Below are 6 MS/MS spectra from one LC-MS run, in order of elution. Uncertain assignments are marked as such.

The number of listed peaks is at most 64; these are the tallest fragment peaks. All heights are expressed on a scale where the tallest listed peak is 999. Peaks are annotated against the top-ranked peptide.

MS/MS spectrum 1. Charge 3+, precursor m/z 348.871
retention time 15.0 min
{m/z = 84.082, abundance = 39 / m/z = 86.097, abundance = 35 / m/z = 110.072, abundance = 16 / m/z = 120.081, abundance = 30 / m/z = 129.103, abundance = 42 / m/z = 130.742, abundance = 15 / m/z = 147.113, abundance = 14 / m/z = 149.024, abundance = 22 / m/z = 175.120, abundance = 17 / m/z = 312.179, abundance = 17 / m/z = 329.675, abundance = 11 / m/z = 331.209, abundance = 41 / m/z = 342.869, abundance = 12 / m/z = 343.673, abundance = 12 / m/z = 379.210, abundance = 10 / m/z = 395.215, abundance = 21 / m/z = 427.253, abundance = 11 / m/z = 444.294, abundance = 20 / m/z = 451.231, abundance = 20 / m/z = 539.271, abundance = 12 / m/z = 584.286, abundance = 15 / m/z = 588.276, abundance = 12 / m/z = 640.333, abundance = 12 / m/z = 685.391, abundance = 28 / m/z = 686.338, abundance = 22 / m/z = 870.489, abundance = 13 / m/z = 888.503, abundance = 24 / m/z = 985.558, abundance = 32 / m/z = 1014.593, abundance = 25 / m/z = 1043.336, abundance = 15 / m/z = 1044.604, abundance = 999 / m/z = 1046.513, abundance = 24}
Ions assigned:
* 175.12 = y1 +R
* 331.21 = y3 +VG
* 444.29 = y4 +I
* 888.50 = y8
* 427.25 = b3 +RRN
* 870.49 = b8
* 584.29 = b5-NH3
* 342.87 = precursor-H2O+++
* 1044.60 = precursor
* 86.10 = Imm-L/I
Peptide candidates:
1. RRNSSIVGR 90%
Molecular formula: C41H77N19O13 | Calculated mass: 1043.5948 Da

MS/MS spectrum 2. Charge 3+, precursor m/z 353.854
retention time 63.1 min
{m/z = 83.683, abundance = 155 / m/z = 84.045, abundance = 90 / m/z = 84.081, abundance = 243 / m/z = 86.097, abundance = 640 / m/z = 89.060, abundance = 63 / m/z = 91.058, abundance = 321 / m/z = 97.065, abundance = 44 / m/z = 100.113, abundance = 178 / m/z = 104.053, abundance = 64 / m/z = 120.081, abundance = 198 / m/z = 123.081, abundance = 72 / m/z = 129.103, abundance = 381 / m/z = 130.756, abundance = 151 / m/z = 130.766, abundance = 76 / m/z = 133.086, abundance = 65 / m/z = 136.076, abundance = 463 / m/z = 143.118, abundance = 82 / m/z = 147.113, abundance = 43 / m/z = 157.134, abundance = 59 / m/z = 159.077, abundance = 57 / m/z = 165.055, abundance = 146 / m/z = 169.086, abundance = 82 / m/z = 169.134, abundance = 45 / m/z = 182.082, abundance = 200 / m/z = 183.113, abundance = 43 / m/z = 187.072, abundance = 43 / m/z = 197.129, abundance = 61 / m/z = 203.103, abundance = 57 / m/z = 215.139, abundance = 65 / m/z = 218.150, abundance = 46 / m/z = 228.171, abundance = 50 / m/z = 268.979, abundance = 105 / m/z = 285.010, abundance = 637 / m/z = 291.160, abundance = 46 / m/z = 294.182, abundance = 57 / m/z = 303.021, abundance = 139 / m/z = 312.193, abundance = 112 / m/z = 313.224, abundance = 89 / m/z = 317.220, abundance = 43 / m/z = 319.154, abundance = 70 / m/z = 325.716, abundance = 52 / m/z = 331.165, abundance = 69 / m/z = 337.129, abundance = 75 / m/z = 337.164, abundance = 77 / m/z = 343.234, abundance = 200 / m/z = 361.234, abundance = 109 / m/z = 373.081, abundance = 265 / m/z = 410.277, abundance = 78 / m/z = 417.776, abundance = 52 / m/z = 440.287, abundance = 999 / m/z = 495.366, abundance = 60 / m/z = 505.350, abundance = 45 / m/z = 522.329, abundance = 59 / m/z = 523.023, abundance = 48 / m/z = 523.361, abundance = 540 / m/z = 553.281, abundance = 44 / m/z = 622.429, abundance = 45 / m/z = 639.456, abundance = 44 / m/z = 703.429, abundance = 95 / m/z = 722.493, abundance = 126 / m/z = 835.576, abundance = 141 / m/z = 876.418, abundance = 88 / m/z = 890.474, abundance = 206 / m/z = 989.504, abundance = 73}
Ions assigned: no assignments
Peptide candidates: unknown

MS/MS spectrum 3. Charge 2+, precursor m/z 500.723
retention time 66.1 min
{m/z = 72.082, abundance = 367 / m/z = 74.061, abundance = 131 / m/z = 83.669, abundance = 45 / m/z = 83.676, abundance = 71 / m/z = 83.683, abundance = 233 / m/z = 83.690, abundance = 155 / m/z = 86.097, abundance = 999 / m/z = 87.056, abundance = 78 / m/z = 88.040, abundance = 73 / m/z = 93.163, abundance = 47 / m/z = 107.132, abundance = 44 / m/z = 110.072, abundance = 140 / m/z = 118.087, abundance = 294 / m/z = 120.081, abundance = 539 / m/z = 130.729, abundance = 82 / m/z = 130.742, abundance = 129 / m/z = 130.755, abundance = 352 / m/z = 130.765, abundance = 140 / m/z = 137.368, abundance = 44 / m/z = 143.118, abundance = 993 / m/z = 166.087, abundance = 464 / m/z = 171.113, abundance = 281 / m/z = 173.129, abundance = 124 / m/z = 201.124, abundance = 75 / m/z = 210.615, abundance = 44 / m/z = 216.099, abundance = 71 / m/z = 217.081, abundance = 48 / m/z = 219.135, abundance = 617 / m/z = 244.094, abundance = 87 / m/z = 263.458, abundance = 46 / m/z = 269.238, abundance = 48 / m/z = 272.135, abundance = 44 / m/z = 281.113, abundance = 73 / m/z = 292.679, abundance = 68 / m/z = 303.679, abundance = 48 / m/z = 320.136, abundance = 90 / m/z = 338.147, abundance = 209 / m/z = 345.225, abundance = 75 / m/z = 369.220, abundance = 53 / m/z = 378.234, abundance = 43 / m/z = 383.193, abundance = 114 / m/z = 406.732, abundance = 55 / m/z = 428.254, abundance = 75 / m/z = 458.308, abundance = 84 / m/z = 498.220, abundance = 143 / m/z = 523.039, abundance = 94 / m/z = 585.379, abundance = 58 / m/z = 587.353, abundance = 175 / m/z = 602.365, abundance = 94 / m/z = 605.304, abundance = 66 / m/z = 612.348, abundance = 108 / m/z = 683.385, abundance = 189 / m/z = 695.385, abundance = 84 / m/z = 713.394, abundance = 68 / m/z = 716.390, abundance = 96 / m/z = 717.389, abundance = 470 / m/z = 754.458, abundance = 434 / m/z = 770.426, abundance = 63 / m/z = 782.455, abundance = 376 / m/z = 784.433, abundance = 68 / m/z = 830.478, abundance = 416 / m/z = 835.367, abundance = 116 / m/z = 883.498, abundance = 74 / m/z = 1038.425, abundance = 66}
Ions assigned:
* 166.09 = y1 +F
* 281.11 = y2 +D
* 338.15 = b3 +AEH
* 605.30 = b6 +PGL
* 835.37 = b8 +DD
* 320.14 = b3-H2O
* 383.19 = internal PGLD
* 498.22 = internal PGLDD
* 86.10 = Imm-L/I
* 88.04 = Imm-D
* 110.07 = Imm-H
* 120.08 = Imm-F
Peptide candidates:
1. AEHPGLDDF 95%
Molecular formula: C44H61N11O16 | Calculated mass: 999.4298 Da
Further peaks fit a co-eluting peptide: GLIDRQVTV/2 at m/z 500.79, with y1 118.09, b2 171.11, y2 219.14, y5 602.37, b6 683.39, y6 717.39, b7 782.46, y7 830.48, b8 883.50

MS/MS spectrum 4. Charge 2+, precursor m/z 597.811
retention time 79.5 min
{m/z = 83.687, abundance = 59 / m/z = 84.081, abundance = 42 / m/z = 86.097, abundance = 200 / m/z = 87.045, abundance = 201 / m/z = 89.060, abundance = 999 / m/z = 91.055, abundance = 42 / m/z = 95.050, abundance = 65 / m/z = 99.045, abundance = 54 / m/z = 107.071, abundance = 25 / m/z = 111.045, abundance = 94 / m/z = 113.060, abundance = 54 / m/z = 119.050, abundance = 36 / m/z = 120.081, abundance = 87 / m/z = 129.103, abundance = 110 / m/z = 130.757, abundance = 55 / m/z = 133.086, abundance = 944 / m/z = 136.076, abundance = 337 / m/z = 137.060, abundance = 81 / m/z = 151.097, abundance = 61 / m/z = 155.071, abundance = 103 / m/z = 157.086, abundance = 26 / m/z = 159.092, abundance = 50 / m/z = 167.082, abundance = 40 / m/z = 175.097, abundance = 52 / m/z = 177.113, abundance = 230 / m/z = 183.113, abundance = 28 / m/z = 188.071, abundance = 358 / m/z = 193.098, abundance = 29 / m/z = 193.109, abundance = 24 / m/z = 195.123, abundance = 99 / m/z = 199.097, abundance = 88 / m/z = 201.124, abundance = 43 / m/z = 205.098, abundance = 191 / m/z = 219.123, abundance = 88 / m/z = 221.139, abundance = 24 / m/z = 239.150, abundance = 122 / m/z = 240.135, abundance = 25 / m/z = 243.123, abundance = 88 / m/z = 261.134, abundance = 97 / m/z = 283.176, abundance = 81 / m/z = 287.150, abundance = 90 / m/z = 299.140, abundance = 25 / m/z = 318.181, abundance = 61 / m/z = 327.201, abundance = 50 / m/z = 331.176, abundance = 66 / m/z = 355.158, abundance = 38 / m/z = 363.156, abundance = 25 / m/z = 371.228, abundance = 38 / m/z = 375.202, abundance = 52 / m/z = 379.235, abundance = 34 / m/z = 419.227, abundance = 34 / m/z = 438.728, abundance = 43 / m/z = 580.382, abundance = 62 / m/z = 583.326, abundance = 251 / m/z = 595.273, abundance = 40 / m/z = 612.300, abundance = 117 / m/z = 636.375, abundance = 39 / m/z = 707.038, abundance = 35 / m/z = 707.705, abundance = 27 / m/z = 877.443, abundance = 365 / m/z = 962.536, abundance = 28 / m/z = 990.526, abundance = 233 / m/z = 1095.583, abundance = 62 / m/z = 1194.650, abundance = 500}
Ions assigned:
* 205.10 = y1 +W
* 318.18 = y2 +L
* 583.33 = y5 +PPA
* 612.30 = b5
* 877.44 = b8 +PPA
* 990.53 = b9 +L
* 240.14 = b2-H2O
* 595.27 = b5-NH3
* 327.20 = a3
* 962.54 = a9
* 379.24 = internal PPAL
* 84.08 = Imm-K-NH3
* 86.10 = Imm-L/I
* 159.09 = Imm-W
Peptide candidates:
1. KEPEQPPALW 90%
Molecular formula: C56H83N13O16 | Calculated mass: 1193.6081 Da

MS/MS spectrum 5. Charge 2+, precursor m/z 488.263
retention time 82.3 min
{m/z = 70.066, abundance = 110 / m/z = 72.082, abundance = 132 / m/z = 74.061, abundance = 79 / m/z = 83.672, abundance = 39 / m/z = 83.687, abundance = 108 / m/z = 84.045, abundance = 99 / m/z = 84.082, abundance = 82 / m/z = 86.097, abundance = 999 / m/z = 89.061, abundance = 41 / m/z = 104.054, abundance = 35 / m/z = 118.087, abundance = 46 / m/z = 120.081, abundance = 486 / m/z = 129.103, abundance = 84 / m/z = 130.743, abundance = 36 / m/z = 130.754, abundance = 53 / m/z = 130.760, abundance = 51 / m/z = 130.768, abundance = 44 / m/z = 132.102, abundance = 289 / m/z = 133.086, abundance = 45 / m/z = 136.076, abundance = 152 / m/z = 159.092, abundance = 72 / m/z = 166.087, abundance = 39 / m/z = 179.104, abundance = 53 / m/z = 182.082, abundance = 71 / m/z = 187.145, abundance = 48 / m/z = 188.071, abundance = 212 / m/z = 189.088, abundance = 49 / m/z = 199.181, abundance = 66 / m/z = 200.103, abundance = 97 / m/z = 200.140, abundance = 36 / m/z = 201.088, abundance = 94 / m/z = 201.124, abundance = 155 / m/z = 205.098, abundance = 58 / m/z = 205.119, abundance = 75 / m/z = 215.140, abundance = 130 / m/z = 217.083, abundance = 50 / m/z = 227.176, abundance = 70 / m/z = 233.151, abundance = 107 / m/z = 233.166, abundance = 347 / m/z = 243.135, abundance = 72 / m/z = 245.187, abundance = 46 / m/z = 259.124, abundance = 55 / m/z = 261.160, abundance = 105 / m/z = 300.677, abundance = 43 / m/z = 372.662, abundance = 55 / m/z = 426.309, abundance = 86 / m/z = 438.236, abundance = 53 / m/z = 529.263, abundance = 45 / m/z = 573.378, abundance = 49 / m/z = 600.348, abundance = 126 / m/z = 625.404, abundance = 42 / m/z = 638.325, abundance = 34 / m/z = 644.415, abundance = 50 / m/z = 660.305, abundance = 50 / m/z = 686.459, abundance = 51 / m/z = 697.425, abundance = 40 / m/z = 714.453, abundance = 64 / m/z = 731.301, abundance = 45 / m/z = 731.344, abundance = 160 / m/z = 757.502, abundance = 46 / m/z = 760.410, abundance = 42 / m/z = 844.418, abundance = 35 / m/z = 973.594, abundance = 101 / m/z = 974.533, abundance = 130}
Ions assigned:
* 132.10 = y1 +L
* 245.19 = y2 +L
* 529.26 = b5
* 660.31 = b6 +M
* 731.34 = b7 +A
* 227.18 = y2-H2O
* 84.05 = Imm-E-H2O
* 84.08 = Imm-K-NH3
* 86.10 = Imm-L/I
* 104.05 = Imm-M
Peptide candidates:
1. KEAEAMALL 98%
Molecular formula: C42H74N10O14S | Calculated mass: 974.5107 Da
Further peaks fit a co-eluting peptide: FLAKLIAQA/2 at m/z 487.81, with b2 261.16, b5 573.38, b6 686.46, y7 714.45, b7 757.50

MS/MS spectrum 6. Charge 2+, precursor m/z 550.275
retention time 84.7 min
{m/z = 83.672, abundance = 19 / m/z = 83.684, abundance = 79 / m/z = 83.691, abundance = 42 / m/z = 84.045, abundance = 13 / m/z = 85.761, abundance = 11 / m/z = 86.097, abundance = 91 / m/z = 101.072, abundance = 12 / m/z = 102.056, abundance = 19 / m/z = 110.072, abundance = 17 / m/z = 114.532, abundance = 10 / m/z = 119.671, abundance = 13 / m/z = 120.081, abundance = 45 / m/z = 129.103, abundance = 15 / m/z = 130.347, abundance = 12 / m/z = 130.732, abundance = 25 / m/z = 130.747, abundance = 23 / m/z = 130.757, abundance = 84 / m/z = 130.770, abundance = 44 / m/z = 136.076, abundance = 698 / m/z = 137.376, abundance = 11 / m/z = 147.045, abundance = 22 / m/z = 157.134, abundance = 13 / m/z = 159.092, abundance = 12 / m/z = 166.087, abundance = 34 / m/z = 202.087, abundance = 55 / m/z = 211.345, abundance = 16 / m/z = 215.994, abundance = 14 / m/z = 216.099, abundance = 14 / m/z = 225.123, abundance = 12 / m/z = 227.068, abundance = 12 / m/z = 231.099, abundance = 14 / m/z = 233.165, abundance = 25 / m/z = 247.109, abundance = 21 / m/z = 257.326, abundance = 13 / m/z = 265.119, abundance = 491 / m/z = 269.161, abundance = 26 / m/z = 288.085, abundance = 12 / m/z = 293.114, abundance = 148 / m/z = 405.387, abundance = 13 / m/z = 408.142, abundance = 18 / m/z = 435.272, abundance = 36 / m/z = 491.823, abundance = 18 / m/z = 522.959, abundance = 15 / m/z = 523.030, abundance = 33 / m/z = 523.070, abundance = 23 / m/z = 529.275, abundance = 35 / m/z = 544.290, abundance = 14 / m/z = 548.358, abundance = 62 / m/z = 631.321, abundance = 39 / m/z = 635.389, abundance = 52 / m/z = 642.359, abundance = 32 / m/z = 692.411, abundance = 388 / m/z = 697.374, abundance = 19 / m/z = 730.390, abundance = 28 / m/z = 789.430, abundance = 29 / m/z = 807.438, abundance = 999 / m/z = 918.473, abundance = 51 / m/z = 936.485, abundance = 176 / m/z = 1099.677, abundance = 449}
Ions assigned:
* 166.09 = y1 +F
* 435.27 = y3 +RI
* 548.36 = y4 +I
* 635.39 = y5 +S
* 692.41 = y6 +G
* 807.44 = y7 +D
* 936.49 = y8 +E
* 293.11 = b2 +YE
* 408.14 = b3 +D
* 789.43 = y7-H2O
* 918.47 = y8-H2O
* 265.12 = a2
* 84.05 = Imm-E-H2O
* 86.10 = Imm-L/I
* 102.06 = Imm-E
* 120.08 = Imm-F
* 136.08 = Imm-Y
Peptide candidates:
1. YEDGSIRIF 99%
Molecular formula: C50H74N12O16 | Calculated mass: 1098.5346 Da

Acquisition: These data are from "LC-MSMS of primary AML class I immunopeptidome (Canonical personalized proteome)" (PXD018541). Organism of origin: Homo sapiens. The study sought tumor-specific antigens for an anti-leukemia vaccine by deep profiling of MHC class I-presented peptides from primary acute myeloid leukemia samples of 19 patients. Immunopeptidomes were searched against personalized canonical proteomes derived from each patient's RNA sequencing. One patient sample was expanded as a xenograft tumor in immunodeficient mice. The sample: material: xenograft tumor from NSG mouse; clinical group: acute myeloid leukemia; extract: MHC class I peptides. The peptides were not produced by a protease digestion step. Recorded on Q Exactive HF.